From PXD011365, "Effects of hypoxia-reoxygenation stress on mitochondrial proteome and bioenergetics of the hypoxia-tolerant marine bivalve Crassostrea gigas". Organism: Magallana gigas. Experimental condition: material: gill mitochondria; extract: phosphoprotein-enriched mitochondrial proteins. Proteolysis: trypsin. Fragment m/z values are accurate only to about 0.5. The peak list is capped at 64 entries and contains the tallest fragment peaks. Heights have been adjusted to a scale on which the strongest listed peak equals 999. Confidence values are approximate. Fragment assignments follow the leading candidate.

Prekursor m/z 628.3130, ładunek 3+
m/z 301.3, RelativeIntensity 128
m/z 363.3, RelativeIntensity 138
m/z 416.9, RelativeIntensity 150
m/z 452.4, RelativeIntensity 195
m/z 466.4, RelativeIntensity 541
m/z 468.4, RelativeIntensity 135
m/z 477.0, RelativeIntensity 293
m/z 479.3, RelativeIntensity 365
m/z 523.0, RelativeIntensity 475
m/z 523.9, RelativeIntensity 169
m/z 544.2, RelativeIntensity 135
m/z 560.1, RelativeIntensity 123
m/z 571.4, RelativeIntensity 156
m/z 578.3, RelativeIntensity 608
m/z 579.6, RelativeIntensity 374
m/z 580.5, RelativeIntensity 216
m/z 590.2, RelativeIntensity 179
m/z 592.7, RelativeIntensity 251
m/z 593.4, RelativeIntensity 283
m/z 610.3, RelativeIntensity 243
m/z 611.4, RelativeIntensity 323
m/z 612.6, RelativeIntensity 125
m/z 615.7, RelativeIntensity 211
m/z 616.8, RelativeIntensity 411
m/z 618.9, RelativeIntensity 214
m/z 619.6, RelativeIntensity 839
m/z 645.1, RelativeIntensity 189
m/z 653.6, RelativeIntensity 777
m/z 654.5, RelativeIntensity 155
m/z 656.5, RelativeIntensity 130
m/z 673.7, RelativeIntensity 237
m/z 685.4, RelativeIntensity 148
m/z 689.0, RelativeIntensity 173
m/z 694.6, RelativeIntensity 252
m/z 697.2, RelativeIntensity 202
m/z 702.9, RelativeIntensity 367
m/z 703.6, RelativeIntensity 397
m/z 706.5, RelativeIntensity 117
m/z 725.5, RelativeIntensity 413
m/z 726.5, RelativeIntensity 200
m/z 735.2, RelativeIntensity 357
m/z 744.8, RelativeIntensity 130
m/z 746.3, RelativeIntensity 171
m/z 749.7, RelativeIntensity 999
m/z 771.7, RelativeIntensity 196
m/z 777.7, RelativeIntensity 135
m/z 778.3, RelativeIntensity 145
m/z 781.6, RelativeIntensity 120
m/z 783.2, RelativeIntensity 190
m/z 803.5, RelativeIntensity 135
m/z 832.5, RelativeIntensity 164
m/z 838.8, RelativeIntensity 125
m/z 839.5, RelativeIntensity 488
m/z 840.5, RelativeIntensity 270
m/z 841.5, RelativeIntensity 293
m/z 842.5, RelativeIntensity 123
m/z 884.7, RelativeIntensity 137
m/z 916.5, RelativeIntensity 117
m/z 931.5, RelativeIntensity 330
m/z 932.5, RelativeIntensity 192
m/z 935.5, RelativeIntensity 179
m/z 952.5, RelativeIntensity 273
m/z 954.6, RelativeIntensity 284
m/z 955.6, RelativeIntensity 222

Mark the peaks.
y4 479.3
y5 578.3
y6 725.5
y6^2 363.3
y7 839.5
y8 952.5
y8^2 477.0
b5 685.4
b6 832.5
b6^2 416.9
b7 931.5
b7^2 466.4
b8^2 523.0
b10^2 653.6
b11^2 702.9
b12^2 783.2
y6+i 726.5
b7+i 932.5

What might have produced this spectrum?
KNWQQFVINFVC(cam)DGK (confidence 99%)

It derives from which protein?
Galectin-4 (CGI_10015451, K1QS74), residues 393 to 407 (other genes whose proteins hold it: 2).

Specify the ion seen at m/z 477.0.
Peak at m/z 477.0, assigned y8^2: the last 8 residues (INFVCDGK), charge 2+.

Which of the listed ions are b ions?
b5, b6, b7, b8, b10, b11 and b12.